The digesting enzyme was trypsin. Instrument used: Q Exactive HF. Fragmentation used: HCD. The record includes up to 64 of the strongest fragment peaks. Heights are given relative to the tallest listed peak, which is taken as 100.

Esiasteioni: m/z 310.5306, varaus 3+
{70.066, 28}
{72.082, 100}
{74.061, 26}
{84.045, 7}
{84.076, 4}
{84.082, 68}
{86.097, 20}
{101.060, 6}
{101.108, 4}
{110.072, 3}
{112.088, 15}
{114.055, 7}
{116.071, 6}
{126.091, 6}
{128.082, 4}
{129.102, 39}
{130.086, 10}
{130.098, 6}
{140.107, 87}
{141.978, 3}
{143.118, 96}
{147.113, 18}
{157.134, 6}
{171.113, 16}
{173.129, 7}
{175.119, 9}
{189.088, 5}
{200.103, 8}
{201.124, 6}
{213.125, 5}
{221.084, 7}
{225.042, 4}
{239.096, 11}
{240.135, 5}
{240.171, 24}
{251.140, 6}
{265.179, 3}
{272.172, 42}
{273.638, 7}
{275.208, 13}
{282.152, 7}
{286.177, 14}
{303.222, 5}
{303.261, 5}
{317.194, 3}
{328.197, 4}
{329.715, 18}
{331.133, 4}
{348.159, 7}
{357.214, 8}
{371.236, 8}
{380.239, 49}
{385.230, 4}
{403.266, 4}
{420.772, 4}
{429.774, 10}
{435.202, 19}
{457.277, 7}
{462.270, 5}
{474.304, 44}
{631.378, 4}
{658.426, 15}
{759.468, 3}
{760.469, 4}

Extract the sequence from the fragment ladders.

Given a precursor m/z of 310.5306 and a charge of 3+, the neutral mass equals 928.570 Da.

y ladder (C-terminus first), start = water + proton (19.018):
y1 147.113: +128.095 = K
y2 275.208: +128.095 = K
y3 403.266: +128.058 = Q
y4 474.304: +71.038 = A
y(n) 658.426: +184.122 = a gap that could be A + L/I
y(n) 759.468: +101.042 = T
Going from the last y ion to the whole peptide (MH+): 170.11 = a gap that could be A + V, or G + L/I

Putting the steps together: <170.11>T<184.122>AQKK. This is not a full sequence.

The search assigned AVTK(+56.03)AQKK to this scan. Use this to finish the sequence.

Gap 170.11 -> AV (170.106)
Gap 184.122 -> K(+56.03) (184.121)
Total: 928.571 Da calculated, 928.570 Da from the precursor.

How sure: very likely, 90%
Matched peaks: 72.082 = imm V; 74.061 = y1(2+); 84.045 = imm Q-17; 84.082 = imm K-17; 101.108 = imm K; 129.102 = y1-18; 130.086 = y1-17; 143.118 = a2; 147.113 = y1; 171.113 = b2; 173.129 = internal VT-28; 200.103 = internal AQ; 201.124 = internal VT; 275.208 = y2; 286.177 = internal TK(+56.03); 328.197 = b6(2+); 329.715 = y5(2+); 357.214 = internal TK(+56.03)A; 371.236 = y6-18(2+); 380.239 = y6(2+); 403.266 = y3; 420.772 = y7-18(2+); 429.774 = y7(2+); 457.277 = y4-17; 474.304 = y4; 658.426 = y5; 759.468 = y6